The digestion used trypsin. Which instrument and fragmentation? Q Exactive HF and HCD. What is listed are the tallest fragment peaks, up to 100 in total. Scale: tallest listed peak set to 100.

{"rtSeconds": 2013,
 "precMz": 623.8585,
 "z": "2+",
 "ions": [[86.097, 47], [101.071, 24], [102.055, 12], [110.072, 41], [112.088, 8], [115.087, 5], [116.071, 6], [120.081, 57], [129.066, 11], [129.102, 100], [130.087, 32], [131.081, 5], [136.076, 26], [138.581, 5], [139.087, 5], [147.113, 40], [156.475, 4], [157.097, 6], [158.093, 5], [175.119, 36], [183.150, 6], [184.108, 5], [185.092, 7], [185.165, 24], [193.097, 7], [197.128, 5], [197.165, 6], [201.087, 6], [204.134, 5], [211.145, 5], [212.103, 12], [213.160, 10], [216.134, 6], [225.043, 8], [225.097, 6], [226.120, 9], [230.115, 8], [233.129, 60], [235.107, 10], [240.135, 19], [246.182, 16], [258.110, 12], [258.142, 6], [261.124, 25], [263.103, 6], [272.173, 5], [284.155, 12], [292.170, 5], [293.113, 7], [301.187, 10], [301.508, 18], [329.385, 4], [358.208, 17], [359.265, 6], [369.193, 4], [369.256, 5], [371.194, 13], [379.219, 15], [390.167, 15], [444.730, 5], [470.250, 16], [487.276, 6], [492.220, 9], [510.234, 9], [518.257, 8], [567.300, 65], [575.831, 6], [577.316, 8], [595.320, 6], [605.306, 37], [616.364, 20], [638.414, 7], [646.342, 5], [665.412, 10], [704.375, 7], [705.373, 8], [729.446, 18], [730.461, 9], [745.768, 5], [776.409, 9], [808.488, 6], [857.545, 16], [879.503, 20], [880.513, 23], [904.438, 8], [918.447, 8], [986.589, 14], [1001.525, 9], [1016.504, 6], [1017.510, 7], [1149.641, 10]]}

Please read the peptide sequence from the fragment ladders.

With m/z 623.8585 and charge 2+, the precursor has a neutral mass of 1245.702 Da.

y ladder (C-terminus first), start = water + proton (19.018):
y1 147.113: +128.095 = K
y2 246.182: +99.069 = V
y3 359.265: +113.083 = L/I
y? 616.364: +257.099 = a gap that could be A + W, or C(+57.02) + P, or E + Q
y? 729.446: +113.082 = L/I
y? 857.545: +128.099 = K
y? 986.589: +129.044 = E
y? 1149.641: +163.052 = Y
Final y -> MH+: 97.07 = P

From a start of one proton (1.007), the b ions read from the N-terminal end:
b2 261.124: +260.117 = a gap that could be L/I + M(+15.99), or P + Y
b3 390.167: +129.043 = E
b4 518.257: +128.090 = K
b? 1001.525: +483.268 = residues left unassigned
Remaining mass between the last b ion and MH+ - H2O: 227.17 = a gap that could be K + V

Result: PYEKL(257.099 Da)LVK, incomplete where a mass is shown. Mass does not tell L from I, so L stands for either.

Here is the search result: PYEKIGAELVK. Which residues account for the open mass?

The gap of 257.099 is GAE, calculated 257.101.
Total: 1245.697 Da calculated, 1245.702 Da from the precursor.

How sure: very high
What each peak is: 86.097 [imm L/I] | 102.055 [imm E] | 129.102 [y1-H2O] | 130.087 [y1-NH3] | 136.076 [imm Y] | 147.113 [y1] | 233.129 [a2] | 246.182 [y2] | 258.110 [internal GAE] | 261.124 [b2] | 359.265 [y3] | 371.194 [b7-H2O 2+] | 390.167 [b3] | 444.730 [b8 2+] | 518.257 [b4] | 616.364 [y6] | 729.446 [y7] | 857.545 [y8] | 986.589 [y9] | 1001.525 [b9] | 1149.641 [y10]